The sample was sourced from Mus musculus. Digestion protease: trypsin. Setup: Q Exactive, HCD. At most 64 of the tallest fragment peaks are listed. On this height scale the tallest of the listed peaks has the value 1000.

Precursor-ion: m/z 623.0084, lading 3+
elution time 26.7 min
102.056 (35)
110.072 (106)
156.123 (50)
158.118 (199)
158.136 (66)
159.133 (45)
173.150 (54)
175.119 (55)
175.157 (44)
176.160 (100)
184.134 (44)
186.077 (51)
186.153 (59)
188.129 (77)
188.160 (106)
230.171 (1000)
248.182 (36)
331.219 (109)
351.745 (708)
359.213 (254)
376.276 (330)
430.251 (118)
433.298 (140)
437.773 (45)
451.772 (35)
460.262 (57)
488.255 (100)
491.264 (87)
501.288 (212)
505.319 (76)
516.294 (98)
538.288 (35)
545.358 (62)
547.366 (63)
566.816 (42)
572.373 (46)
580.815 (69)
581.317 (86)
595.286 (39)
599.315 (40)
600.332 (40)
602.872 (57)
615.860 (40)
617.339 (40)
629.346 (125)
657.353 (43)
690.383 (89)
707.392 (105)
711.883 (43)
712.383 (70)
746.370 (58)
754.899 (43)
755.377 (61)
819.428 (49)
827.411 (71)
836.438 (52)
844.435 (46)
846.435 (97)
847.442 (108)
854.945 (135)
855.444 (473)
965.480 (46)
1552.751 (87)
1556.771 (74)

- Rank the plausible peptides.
  - (+229.16)-EEGK(+229.16)EEW(+15.99)EK(+229.16), probability 0.90

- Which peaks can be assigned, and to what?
  imm(E) (102.056) | cleaved tag (230.171) | a1 (331.219) | b1 (359.213) | y1 (376.276) | b4 2+ (451.772) | a2 (460.262) | b2 (488.255) | y2 (505.319) | b5 2+ (516.294) | b6 2+ (580.815) | b6 2+ isotope (581.317) | y7 2+ (690.383) | y3 (707.392) | b8 2+ (746.370) | y8 2+ (754.899) | y4 (836.438) | y5 (965.480)